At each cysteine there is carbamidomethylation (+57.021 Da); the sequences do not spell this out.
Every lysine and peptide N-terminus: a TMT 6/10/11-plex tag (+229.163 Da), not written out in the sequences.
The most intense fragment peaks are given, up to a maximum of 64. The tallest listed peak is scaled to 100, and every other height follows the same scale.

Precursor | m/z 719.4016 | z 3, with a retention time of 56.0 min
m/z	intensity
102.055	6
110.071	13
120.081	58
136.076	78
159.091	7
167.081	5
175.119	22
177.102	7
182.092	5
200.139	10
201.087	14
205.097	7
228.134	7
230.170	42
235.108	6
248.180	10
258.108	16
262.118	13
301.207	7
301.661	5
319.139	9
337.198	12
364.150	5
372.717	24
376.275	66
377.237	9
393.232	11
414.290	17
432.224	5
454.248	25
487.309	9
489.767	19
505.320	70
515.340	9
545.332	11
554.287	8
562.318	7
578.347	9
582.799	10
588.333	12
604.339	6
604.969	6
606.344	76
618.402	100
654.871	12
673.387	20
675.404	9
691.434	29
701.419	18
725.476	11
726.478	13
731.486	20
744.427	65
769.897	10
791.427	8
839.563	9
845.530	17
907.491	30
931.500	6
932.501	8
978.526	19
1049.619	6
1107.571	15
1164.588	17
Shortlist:
#1 AIMQAYAEGFNILEK | 99%
Modified residues: only the fixed ones
Chemical formula: C93[13C]8H160N20[15N]2O27S
Bonds covered: 14 of 14
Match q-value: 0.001
Taxon: Oceanidesulfovibrio marinus
Order not fixed by the main ion series: none
Peaks accounted for: 102.06: imm E, 120.08: imm F, 136.08: imm Y, 177.10: internal GF-CO, 200.14: internal NI-CO, 201.09: internal AE, 205.10: internal GF, 228.13: internal NI, 230.17: tag ion, 235.11: internal AY, 258.11: internal AEG, 262.12: internal FN, 301.21: b(1), 319.14: internal GFN, 364.15: internal YAE, 376.28: y(1), 414.29: b(2), 432.22: internal GFNI, 487.31: y(2)-H2O, 505.32: y(2), 545.33: b(3), 618.40: y(3), 673.39: b(4), 731.49: y(4), 744.43: b(5), 845.53: y(5), 907.49: b(6), 978.53: b(7), 1049.62: y(7), 1107.57: b(8), 1164.59: b(9)

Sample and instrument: The analysed material came from Oceanidesulfovibrio marinus. The sample: run type: fraction series; strain: CS1; material: cells. enzyme=trypsin. Data were collected with HCD fragmentation on Q Exactive Plus.